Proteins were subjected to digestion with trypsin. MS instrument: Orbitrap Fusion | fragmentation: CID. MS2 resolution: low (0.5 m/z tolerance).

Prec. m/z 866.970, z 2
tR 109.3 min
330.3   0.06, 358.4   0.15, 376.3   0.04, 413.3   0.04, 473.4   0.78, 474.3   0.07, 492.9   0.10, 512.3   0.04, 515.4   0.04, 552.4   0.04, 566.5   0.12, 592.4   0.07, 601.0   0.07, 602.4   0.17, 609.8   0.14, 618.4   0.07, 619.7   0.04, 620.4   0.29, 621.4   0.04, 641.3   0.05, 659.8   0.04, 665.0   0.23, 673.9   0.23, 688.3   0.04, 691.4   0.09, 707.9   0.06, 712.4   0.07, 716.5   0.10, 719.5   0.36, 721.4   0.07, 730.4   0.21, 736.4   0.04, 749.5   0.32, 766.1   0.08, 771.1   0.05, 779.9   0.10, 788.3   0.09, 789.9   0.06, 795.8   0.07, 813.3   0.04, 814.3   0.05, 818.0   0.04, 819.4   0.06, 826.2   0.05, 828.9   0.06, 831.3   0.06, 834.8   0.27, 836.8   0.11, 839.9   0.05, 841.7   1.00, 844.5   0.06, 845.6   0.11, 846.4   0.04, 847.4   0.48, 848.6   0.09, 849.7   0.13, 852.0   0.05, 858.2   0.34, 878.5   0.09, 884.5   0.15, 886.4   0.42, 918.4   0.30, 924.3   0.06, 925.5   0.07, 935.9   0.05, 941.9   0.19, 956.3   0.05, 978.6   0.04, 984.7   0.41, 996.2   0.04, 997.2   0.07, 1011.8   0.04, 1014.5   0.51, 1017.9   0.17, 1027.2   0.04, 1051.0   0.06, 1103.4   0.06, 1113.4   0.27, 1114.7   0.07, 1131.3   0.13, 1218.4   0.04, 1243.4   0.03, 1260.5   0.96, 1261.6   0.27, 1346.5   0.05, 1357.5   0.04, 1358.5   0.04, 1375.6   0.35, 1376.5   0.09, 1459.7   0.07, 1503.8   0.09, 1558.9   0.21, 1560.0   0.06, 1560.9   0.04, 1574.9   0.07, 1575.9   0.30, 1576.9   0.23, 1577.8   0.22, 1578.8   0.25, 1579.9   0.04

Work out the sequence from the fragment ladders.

In neutral form, the 2+ precursor at m/z 866.970 has a mass of 1731.925 Da.

For the y series, read from the C-terminus and start from water plus a proton (19.018):
y 515.4: +496.4 = unidentified residues
y 602.4: +87.0 = S
y 749.5: +147.1 = F
y 886.4: +136.9 = H
y 1014.5: +128.1 = Q
y 1260.5: +246.0 = a mass that would fit D + M, or F + V, or M(+15.99) + V
y 1375.6: +115.1 = D
Taking the last y ion from MH+ leaves 357.3 = Q with the terminal +229.16

b series, read from the N-terminus, starting from a proton (1.007):
b1 358.4: +357.4 = Q with the terminal +229.16
b2 473.4: +115.0 = D
b3 620.4: +147.0 = F
b4 719.5: +99.1 = V
b5 847.4: +127.9 = Q
b6 984.7: +137.3 = H
b 1459.7: +475.0 = unidentified residues
b 1558.9: +99.2 = V
Subtract the last b ion from the whole peptide (MH+, less water): 156.0 = R

Joining the ladders at b 1459.7 and y 515.4: 241.2 = a mass that would fit L/I + Q

So far the sequence reads [+229.1629]-QDFVQHFS(241.2 Da)VR, with masses in place of the unread parts.

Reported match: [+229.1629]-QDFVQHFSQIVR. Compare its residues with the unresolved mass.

- QI: calculated 241.143, observed 241.2
Total: 1731.926 Da calculated, 1731.925 Da from the precursor.

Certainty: firm, 99%
Fragment ions: 330.3 [a1], 358.4 [b1], 473.4 [b2], 474.3 [b2 isotope], 492.9 [b6++], 515.4 [y4], 566.5 [b7++], 592.4 [a3], 602.4 [y5], 609.8 [b8++], 620.4 [b3], 621.4 [b3 isotope], 673.9 [b9++], 688.3 [y11++], 691.4 [a4], 719.5 [b4], 730.4 [b10++], 749.5 [y6], 779.9 [b11++], 819.4 [a5], 847.4 [b5], 858.2 [p-H2O++], 886.4 [y7], 984.7 [b6], 1014.5 [y8], 1113.4 [y9 or b7-H2O], 1114.7 [b7-NH3], 1260.5 [y10], 1261.6 [y10 isotope], 1375.6 [y11], 1376.5 [y11 isotope], 1459.7 [b10], 1558.9 [b11], 1560.0 [b11 isotope]